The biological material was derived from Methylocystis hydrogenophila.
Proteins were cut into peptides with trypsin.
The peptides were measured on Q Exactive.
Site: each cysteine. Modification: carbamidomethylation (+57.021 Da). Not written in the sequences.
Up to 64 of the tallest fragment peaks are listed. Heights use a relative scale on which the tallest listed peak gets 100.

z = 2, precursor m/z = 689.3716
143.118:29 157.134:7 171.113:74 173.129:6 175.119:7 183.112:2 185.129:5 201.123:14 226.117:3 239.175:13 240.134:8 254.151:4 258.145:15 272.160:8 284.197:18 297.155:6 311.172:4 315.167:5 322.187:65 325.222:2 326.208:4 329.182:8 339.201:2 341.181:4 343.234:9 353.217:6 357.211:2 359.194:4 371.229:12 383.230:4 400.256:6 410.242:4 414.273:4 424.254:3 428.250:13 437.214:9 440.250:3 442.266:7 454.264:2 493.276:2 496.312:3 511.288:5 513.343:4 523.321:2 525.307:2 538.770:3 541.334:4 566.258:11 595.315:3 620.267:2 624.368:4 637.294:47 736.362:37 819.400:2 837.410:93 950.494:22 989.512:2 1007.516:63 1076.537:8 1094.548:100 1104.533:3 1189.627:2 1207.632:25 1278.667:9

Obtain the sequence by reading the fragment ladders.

The precursor sits at m/z 689.3716 with charge 2+, so the neutral mass is 1376.729 Da.

y ions, from the C-terminus, starting at water plus a proton (19.018):
y1 175.119: +156.101 = R
y2 322.187: +147.068 = F
y3 437.214: +115.027 = D
y4 566.258: +129.044 = E
y5 637.294: +71.036 = A
y6 736.362: +99.068 = V
y7 837.410: +101.048 = T
y8 950.494: +113.084 = L/I
y9 1007.516: +57.022 = G
y10 1094.548: +87.032 = S
y11 1207.632: +113.084 = L/I
y12 1278.667: +71.035 = A
The whole peptide (MH+) lies 99.07 above the last y ion, matching V

b fragments, read from the N-terminus, starting with one proton (1.007):
b2 171.113: +170.106 = a mass that would fit A + V, or G + L/I
b3 284.197: +113.084 = L/I
b4 371.229: +87.032 = S
b5 428.250: +57.021 = G
b6 541.334: +113.084 = L/I

The matched sequence, VALSGLTVAEDFR, has a theoretical mass of 1376.730 Da. The ladders do not distinguish L from I.

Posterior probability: 99%
Peak annotations:
mz,ion
143.118,a2
157.134,int(AL-CO)
171.113,b2
173.129,int(LS-CO)
175.119,y1
183.112,int(LS-H2O)
185.129,int(AL)
201.123,int(LS)
240.134,int(LSG-H2O)
254.151,int(ALS-H2O)
258.145,int(LSG)
272.160,int(ALS)
284.197,b3
322.187,y2
329.182,int(ALSG)
343.234,a4
353.217,b4-H2O
359.194,int(SGLT)
371.229,b4
400.256,a5
410.242,b5-H2O
428.250,b5
437.214,y3
513.343,a6
523.321,b6-H2O
538.770,y10-H2O^2
541.334,b6
566.258,y4
595.315,y11-H2O^2
620.267,y5-NH3
624.368,b7-H2O
637.294,y5
736.362,y6
819.400,y7-H2O
837.410,y7
950.494,y8
989.512,y9-H2O
1007.516,y9
1076.537,y10-H2O
1094.548,y10
1189.627,y11-H2O
1207.632,y11
1278.667,y12